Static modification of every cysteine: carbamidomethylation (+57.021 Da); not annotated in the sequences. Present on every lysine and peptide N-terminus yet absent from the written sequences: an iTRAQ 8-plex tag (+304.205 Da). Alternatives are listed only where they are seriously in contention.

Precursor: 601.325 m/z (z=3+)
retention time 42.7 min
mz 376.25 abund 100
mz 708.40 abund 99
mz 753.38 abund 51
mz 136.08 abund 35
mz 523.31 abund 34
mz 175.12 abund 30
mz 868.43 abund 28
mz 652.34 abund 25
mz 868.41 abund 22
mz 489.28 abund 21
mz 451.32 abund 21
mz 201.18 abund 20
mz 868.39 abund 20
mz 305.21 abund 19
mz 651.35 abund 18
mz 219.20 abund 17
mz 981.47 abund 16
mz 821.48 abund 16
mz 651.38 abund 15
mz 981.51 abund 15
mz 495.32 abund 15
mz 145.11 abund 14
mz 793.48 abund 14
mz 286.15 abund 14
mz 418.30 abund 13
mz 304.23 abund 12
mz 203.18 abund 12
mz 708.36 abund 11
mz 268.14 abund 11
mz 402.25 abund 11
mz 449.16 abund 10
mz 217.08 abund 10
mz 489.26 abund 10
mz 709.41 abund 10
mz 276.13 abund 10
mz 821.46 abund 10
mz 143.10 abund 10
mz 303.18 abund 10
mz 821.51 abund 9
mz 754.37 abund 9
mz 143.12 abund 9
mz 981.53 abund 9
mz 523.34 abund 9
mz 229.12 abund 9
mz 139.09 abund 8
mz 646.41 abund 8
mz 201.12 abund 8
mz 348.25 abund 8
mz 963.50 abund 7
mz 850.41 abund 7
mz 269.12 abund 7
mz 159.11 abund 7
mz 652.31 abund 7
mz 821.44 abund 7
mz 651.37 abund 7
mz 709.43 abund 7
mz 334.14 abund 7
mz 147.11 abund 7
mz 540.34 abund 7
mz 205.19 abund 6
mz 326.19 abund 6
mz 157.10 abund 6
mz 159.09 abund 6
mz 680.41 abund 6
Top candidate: AFQGLLDTYSVQR (secure)
Calculated monoisotopic mass: 1800.9677 Da; Explained intensity: 60%; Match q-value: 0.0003; Species: Felis catus; Stretches of unproven order: none
Peak assignments: Y immonium = 136.08 | y(1) = 175.12 | internal LD-28 = 201.12 | internal DT = 217.08 | internal LD = 229.12 | internal FQ = 276.13 | y(2)-17 = 286.15 | y(2) = 303.18 | tag ion = 305.21 | a(1) = 348.25 | b(1) = 376.25 | y(3) = 402.25 | y(4) = 489.28 | a(2) = 495.32 | b(2) = 523.31 | b(3) = 651.38 | y(5) = 652.34 | a(4) = 680.41 | b(4) = 708.40 | y(6) = 753.38 | a(5) = 793.48 | b(5) = 821.48 | y(7)-18 = 850.41 | y(7) = 868.41 | y(8)-18 = 963.50 | y(8) = 981.51

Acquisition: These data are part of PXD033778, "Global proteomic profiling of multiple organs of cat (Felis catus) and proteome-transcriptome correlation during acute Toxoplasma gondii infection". The sample was obtained from Felis catus. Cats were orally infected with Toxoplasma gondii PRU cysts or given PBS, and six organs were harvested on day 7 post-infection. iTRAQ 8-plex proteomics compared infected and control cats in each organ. Digestion protease: trypsin. Which instrument? TripleTOF 5600.